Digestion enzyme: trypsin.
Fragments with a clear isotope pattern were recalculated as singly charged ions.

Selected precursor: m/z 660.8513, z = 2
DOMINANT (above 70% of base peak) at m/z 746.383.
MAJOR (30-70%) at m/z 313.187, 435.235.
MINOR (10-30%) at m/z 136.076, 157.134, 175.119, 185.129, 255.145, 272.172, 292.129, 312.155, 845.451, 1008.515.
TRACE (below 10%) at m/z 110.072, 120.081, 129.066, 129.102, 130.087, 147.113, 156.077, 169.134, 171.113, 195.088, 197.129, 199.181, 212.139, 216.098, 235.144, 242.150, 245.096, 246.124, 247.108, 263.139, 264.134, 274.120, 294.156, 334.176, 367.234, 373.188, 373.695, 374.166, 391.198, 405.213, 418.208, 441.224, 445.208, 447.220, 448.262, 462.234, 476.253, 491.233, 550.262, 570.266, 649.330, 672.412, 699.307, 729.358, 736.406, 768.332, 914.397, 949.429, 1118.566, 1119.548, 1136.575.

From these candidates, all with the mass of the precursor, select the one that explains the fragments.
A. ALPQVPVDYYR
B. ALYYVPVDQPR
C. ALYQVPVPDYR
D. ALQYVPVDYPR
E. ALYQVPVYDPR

Answer: D

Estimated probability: 0.99
Identified fragments:
* 136.076 = imm. Y
* 157.134 = a2
* 169.134 = internal VP-CO
* 175.119 = y1
* 185.129 = b2
* 197.129 = internal VP
* 235.144 = internal YV-CO
* 242.150 = internal LQ
* 255.145 = y2-NH3
* 263.139 = internal YV
* 264.134 = internal QY-CO
* 272.172 = y2
* 292.129 = internal QY
* 312.155 = internal PVD
* 313.187 = b3
* 373.695 = y6^2+
* 391.198 = internal QYV
* 405.213 = internal LQY
* 418.208 = y3-NH3
* 435.235 = y3
* 476.253 = b4
* 550.262 = y4
* 649.330 = y5
* 729.358 = y6-NH3
* 746.383 = y6
* 845.451 = y7
* 1008.515 = y8
* 1118.566 = y9-H2O
* 1119.548 = y9-NH3
* 1136.575 = y9